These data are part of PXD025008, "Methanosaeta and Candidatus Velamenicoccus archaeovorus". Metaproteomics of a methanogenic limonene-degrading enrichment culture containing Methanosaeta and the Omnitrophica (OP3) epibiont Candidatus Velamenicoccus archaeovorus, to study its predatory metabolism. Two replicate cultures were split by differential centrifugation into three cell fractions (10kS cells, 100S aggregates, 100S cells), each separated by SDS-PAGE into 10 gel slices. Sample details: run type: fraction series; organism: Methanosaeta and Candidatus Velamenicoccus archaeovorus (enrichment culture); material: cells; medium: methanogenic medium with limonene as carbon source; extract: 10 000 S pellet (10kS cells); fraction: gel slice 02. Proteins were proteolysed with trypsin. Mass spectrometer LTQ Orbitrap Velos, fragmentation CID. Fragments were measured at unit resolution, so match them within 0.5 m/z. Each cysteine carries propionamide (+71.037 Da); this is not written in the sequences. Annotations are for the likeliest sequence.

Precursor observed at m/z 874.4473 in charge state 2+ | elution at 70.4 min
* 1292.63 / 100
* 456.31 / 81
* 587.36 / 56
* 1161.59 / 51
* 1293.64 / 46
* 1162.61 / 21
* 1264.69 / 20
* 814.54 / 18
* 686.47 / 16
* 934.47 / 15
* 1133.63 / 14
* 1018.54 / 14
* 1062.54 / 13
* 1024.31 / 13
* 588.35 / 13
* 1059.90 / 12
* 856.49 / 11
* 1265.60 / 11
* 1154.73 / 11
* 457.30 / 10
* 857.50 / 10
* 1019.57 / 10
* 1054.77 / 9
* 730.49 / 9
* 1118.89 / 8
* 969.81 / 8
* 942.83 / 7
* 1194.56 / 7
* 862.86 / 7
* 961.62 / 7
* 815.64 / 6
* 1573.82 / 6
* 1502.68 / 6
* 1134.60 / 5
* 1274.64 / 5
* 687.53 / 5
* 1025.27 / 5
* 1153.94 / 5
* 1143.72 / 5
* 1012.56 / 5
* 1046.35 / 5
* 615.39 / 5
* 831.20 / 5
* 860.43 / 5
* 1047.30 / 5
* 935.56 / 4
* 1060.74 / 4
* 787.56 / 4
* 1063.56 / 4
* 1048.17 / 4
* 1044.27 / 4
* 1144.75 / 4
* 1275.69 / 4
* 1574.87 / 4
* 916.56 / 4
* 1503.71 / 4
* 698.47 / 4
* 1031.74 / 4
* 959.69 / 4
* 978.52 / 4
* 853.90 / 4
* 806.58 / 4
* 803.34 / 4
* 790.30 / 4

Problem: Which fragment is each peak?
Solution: 456.31 [y4], 587.36 [y5], 686.47 [y6], 814.54 [y7], 961.62 [y8], 1018.54 [y9], 1133.63 [y10], 1264.69 [y11], 615.39 [b6], 730.49 [b7], 934.47 [b9], 1062.54 [b10], 1161.59 [b11], 1292.63 [b12], 1502.68 [b14], 1573.82 [b15], 916.56 [b9-H2O], 1143.72 [b11-H2O], 1274.64 [b12-H2O], 457.30 [y4 M+1], 588.35 [y5 M+1], 687.53 [y6 M+1], 815.64 [y7 M+1], 935.56 [b9 M+1], 1019.57 [y9 M+1], 1063.56 [b10 M+1], 1134.60 [y10 M+1], 1144.75 [b11-H2O M+1], 1162.61 [b11 M+1], 1265.60 [y11 M+1], 1293.64 [b12 M+1], 1503.71 [b14 M+1], 1574.87 [b15 M+1]

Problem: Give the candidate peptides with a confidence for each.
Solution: ALEAVMDGFQVMPIAR
Estimated confidence: 0.99

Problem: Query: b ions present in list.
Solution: b6, b7, b9, b10, b11, b12, b14 and b15.